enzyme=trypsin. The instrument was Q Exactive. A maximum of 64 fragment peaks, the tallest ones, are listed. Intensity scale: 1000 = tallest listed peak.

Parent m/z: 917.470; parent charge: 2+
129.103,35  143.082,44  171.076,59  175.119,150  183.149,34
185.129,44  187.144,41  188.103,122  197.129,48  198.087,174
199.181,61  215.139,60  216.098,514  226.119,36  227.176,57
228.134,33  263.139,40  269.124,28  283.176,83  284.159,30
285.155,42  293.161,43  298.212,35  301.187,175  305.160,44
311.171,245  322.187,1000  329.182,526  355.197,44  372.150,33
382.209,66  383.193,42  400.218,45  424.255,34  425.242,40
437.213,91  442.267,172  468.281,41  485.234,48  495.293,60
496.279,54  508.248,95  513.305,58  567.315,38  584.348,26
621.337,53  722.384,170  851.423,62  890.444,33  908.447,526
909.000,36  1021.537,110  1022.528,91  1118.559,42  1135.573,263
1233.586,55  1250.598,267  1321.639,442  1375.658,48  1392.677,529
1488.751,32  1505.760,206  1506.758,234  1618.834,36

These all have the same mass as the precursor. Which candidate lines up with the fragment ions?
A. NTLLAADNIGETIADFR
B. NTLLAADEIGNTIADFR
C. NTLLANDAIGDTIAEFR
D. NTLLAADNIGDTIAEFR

Option A: NTLLAADNIGETIADFR.

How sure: very strong, 99%
Annotated peaks: {"y1": 175.119, "y2": 322.187, "y3": 437.213, "y4": 508.248, "y5": 621.337, "y6": 722.384, "y7": 851.423, "y8": 908.447, "y9": 1021.537, "y10": 1135.573, "y11": 1250.598, "y12": 1321.639, "y13": 1392.677, "y14": 1505.760, "y15": 1618.834, "b2": 216.098, "b3": 329.182, "b4": 442.267, "b5": 513.305, "y2-NH3": 305.160, "y8-H2O": 890.444, "y11-NH3": 1233.586, "y13-NH3": 1375.658, "b2-H2O": 198.087, "b3-H2O": 311.171, "b4-H2O": 424.255, "b4-NH3": 425.242, "b5-H2O": 495.293, "b5-NH3": 496.279, "b6-NH3": 567.315, "a2": 188.103, "a3": 301.187, "AA internal": 143.082, "LA internal": 185.129, "TL-CO internal": 187.144, "TL-H2O internal": 197.129, "LL-CO internal": 199.181, "TL internal": 215.139, "LL internal": 227.176, "NI internal": 228.134, "NIG internal": 285.155, "LLA internal": 298.212, "AADN internal": 372.150, "y14 iso1": 1506.758}